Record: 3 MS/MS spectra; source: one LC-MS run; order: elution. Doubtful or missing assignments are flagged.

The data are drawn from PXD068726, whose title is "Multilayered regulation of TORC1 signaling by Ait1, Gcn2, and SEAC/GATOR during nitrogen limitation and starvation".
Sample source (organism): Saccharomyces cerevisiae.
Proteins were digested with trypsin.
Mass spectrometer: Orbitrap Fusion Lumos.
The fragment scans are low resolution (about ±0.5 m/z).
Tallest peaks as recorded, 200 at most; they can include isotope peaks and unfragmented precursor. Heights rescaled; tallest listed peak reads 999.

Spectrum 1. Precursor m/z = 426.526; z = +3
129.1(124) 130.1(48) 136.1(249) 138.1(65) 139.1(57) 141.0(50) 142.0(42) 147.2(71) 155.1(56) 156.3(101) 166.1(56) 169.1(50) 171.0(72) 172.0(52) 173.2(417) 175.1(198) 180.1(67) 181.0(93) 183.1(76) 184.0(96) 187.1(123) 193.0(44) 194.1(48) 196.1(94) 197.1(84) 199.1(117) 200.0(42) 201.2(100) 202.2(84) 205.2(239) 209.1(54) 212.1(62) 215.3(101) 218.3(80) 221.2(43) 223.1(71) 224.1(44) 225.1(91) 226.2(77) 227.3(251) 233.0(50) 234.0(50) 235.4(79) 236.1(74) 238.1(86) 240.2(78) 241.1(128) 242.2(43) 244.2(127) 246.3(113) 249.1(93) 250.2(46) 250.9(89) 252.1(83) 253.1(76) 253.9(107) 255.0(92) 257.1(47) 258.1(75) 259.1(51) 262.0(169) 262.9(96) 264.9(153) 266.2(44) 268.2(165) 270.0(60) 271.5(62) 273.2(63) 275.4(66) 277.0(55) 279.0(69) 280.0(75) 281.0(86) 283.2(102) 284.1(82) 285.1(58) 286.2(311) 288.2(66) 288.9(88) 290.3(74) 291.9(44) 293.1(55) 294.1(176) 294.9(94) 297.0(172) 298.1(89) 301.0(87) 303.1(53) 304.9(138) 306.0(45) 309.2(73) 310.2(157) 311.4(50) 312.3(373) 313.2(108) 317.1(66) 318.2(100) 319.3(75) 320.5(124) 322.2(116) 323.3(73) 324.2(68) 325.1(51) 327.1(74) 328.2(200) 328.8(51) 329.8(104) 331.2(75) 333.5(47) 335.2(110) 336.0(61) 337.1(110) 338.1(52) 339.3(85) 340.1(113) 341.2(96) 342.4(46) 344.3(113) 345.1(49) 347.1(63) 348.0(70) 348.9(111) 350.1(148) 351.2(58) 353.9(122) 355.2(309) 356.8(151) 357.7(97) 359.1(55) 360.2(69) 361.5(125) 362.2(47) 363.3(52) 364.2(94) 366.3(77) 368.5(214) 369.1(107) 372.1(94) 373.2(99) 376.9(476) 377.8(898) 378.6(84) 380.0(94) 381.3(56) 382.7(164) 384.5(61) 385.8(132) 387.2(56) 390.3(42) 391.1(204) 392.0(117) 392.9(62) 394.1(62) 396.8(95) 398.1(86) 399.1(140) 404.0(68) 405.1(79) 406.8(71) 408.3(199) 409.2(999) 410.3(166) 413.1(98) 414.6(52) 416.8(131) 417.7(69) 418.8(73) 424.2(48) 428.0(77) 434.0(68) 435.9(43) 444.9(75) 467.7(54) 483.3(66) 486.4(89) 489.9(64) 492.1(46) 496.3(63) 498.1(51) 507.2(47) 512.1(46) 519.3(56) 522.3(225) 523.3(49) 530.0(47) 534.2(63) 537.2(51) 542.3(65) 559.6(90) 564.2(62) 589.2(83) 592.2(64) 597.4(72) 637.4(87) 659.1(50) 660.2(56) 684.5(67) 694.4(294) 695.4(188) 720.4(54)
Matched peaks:
mz,ion
175.1,y1 +R
312.3,y2 +H
409.2,y3 +P
522.3,y4 +L
637.4,y5 +D
694.4,y6 +G
286.2,b3-H3PO4
373.2,b4-H3PO4
329.8,b7-H3PO4++
410.3,y3 isotope
523.3,y4 isotope
Assignment: SS[Phospho]ESIGDLPHR [low, 45%]; else S[Phospho]SESIGDLPHR [very low, 30%]; else SSES[Phospho]IGDLPHR [very low, 10%]
The site of the modification is ambiguous.
Precursor neutral mass: 1276.556 Da

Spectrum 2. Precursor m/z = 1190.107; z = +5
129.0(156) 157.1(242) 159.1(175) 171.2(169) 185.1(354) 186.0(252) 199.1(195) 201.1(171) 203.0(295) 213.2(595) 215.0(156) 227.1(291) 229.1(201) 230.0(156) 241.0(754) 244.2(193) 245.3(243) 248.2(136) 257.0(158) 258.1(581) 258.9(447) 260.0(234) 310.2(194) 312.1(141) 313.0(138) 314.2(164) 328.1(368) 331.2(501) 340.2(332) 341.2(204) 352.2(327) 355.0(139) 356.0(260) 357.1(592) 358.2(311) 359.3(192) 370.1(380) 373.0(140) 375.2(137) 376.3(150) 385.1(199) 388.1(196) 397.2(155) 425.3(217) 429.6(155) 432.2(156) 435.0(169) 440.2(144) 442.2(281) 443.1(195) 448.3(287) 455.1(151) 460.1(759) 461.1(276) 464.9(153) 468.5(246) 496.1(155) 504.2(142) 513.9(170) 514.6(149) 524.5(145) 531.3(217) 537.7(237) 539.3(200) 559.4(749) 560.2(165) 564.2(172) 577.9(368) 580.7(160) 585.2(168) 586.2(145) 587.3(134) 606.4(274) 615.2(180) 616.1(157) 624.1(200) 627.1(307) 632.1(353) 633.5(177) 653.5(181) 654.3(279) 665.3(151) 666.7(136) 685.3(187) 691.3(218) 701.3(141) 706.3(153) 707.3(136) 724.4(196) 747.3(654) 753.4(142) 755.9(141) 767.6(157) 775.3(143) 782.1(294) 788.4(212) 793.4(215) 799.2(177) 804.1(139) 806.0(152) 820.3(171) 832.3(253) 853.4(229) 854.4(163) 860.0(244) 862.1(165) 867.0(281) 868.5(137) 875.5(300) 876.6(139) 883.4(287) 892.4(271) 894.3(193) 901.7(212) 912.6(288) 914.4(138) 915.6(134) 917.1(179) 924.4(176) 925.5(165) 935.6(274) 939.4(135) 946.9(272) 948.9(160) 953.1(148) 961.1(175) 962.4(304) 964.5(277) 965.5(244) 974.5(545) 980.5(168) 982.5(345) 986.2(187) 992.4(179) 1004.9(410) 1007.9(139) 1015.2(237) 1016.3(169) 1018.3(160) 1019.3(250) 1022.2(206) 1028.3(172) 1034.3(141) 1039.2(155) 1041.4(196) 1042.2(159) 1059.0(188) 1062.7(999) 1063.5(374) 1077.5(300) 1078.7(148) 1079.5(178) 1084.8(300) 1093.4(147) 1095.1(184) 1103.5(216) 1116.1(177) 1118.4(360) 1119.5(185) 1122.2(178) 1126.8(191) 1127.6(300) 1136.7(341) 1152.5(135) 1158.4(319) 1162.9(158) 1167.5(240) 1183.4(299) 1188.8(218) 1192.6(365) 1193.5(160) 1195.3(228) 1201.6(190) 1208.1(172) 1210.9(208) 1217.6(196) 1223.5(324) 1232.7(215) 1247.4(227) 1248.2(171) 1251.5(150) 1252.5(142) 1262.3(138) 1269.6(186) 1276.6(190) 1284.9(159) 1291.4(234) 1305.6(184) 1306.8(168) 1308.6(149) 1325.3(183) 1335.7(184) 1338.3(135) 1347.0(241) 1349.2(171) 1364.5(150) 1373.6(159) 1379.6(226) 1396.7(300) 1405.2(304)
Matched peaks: none
Assignment: no peptide assigned
Precursor neutral mass: 5945.499 Da

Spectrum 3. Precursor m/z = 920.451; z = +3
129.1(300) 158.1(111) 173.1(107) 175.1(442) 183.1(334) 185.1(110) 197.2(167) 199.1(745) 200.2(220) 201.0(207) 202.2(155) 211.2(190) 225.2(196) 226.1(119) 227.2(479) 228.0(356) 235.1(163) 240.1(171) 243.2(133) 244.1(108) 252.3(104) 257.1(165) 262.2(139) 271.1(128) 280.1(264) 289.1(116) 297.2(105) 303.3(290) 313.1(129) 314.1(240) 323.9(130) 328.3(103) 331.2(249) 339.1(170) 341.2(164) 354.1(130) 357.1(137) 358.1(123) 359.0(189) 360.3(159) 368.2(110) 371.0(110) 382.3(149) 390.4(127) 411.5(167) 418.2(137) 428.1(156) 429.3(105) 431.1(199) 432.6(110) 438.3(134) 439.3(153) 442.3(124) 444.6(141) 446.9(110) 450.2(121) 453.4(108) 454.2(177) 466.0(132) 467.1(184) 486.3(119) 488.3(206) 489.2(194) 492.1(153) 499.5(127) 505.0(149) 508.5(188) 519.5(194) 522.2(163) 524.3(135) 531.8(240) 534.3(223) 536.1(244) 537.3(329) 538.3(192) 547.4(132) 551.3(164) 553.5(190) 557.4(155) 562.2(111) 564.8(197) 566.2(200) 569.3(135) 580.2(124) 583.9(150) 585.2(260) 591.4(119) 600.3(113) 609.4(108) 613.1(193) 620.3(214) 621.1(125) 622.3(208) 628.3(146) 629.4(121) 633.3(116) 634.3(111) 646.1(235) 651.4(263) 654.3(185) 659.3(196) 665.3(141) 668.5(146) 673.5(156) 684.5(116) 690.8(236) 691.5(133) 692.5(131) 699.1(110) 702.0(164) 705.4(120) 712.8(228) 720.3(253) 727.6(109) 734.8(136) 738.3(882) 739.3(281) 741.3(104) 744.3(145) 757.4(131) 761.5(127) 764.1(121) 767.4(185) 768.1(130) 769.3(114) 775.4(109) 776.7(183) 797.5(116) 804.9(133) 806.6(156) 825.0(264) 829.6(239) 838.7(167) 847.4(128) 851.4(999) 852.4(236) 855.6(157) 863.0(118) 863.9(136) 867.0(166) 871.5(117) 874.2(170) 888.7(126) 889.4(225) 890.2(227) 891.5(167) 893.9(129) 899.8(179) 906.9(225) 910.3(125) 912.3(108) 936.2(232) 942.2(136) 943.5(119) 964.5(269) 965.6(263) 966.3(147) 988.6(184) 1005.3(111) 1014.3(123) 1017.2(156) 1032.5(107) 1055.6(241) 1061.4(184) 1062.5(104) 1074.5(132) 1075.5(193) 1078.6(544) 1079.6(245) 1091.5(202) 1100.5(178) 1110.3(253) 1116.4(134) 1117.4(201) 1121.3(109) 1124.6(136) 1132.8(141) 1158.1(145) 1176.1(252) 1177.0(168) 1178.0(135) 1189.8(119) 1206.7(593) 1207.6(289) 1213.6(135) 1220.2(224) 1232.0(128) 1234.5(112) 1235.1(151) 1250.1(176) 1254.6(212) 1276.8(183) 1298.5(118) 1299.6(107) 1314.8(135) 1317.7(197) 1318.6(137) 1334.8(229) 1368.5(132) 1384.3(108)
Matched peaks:
mz,ion
175.1,y1 +R
450.2,y3 +FQ
537.3,y4 +S
651.4,y5 +N
738.3,y6 +S
851.4,y7 +L
964.5,y8 +L
1078.6,y9 +N
1206.7,y10 +Q
1334.8,y11 +Q
227.2,b2 +II
1014.3,b9
633.3,y5-H2O
199.1,a2
739.3,y6 isotope
852.4,y7 isotope
1079.6,y9 isotope
1207.6,y10 isotope
Assignment: IISS[Phospho]ANFNSNSPLQQNLLSNSFQR [low, 40%]; else IISSANFNSNS[Phospho]PLQQNLLSNSFQR [very low, 25%]; else IIS[Phospho]SANFNSNSPLQQNLLSNSFQR [very low, 20%]; else IISSANFNS[Phospho]NSPLQQNLLSNSFQR [very low, 15%]
The site of the modification is ambiguous.
Precursor neutral mass: 2758.331 Da